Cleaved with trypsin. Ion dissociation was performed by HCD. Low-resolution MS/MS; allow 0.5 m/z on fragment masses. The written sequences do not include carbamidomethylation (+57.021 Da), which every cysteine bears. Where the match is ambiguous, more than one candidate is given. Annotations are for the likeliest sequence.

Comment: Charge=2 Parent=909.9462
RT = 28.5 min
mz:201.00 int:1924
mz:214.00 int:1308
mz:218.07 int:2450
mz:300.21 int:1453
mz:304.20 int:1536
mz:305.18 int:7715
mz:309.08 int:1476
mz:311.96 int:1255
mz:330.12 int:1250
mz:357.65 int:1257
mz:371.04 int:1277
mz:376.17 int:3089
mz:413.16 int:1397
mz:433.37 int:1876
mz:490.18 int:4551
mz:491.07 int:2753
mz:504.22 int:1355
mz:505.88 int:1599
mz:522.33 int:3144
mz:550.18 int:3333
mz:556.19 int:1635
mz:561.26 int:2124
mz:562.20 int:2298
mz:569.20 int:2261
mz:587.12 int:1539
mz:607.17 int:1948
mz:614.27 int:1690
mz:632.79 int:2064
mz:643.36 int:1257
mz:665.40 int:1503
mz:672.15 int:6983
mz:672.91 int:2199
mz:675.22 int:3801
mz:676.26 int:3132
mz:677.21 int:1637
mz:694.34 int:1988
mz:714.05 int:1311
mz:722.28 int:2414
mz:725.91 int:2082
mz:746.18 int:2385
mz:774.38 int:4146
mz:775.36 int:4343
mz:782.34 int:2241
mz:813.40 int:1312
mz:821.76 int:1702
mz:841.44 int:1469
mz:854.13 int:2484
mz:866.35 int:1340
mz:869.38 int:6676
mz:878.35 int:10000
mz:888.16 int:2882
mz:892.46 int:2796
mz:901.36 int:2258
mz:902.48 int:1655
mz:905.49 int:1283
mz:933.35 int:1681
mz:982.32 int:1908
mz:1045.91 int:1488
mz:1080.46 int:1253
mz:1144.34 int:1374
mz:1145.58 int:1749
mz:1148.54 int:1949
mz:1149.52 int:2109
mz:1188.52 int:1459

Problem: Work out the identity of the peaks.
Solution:
| m/z | ion |
|---|---|
| 218.07 | y2 +AK |
| 305.18 | y3 +S |
| 376.17 | y4 +A |
| 490.18 | y6 +GG |
| 561.26 | y7 +A |
| 675.22 | y8 +N |
| 774.38 | y9 +V |
| 1148.54 | y12 +NFI |
| 672.15 | y14 2+ +HG |
| 201.00 | b2 +IS |
| 330.12 | b3 +E |
| 614.27 | b5 +M[+15.9949]H |
| 1188.52 | y13-NH3 |

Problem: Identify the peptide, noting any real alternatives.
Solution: ISEM[+15.9949]HGNFIVNAGGASAK, probability 0.99

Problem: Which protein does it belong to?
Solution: UDP-N-acetylenolpyruvoylglucosamine reductase (murB, P18579), residues 254 to 271.

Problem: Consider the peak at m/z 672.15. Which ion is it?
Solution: For m/z 672.15, the assignment is y14 2+: the last 14 residues (HGNFIVNAGGASAK), charge 2+.

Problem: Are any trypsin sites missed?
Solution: No site was missed.